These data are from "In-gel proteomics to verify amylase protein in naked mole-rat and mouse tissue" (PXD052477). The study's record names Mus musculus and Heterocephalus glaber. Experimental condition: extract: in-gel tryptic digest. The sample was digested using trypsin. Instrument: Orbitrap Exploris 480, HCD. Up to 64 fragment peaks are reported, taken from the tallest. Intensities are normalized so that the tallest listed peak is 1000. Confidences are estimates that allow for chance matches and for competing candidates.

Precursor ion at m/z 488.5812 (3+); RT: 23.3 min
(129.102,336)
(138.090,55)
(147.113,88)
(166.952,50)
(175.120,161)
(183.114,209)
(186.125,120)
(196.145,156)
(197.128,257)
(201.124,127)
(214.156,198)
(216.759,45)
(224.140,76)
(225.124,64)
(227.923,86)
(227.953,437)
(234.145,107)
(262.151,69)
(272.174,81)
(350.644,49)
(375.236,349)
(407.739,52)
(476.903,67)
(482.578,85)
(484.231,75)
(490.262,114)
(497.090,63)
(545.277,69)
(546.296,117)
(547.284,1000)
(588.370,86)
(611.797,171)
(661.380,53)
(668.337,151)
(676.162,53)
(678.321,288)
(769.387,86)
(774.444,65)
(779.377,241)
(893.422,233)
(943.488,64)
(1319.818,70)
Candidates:
* QLGSGKNTMGDLSR | 99%
Modified residues: none | Error: +1.3 ppm | Measured neutral mass: 1462.722 Da | Order taken from the database: G3-K6
Ions assigned: 175.120 y1; 183.114 LS-H2O internal; 186.125 GK internal; 201.124 LS internal; 214.156 a2; 224.140 b2-H2O; 225.124 b2-NH3; 262.151 y2; 375.236 y3; 482.578 prec-H2O³⁺; 490.262 y4; 547.284 y5; 611.797 y12²⁺; 668.337 y13²⁺; 678.321 y6; 769.387 b8-NH3; 779.377 y7; 893.422 y8